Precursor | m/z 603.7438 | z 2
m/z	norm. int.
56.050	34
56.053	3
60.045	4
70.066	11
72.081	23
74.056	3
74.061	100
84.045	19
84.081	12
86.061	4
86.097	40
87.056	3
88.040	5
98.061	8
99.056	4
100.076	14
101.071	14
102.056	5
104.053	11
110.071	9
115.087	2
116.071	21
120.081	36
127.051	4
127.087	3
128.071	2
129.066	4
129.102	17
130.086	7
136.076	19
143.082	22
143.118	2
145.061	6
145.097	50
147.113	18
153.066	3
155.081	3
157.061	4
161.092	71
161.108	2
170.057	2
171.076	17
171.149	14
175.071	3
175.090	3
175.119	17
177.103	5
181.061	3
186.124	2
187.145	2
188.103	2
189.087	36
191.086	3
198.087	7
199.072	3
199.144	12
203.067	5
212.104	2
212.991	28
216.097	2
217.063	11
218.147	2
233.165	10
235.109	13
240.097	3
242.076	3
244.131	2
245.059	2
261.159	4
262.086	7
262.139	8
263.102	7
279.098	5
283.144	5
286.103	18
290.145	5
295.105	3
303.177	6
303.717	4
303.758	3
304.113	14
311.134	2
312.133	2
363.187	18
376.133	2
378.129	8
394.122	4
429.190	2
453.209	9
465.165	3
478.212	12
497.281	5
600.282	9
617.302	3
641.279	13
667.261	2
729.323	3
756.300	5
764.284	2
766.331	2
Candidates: {"TSDFDYDTDK": "confident"}
Modified residues: none; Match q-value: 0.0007; From protein: Isoleucine--tRNA ligase (ileS, A0A3F3H804); Specificity: one end was not made by the enzyme; Residues the ladder does not order: T1-S2
Fragment assignments: 60.045: imm. S, 74.061: a1, 84.081: imm. K-17, 88.040: imm. D, 120.081: imm. F, 129.102: y1-18, 130.086: y1-17, 136.076: imm. Y, 147.113: y1, 161.092: a2, 171.076: b2-18, 189.087: b2, 244.131: y2-18, 262.139: y2, 286.103: b3-18, 304.113: b3, 312.133: y5-18(2+), 363.187: y3, 378.129: internal DFD, 394.122: internal DYD, 478.212: y4, 641.279: y5, 756.300: y6

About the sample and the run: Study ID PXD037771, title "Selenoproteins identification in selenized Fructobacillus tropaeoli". The sample was sourced from Fructobacillus tropaeoli. The sample: strain: CRL 2034; material: cell-free extract; medium: MRSf; time: 24 h growth; extract: size-exclusion chromatography selenium peak fraction, trypsin digest. Enzyme used for proteolysis: trypsin. For these measurements the instrument was Q Exactive HF and fragmentation was done by HCD.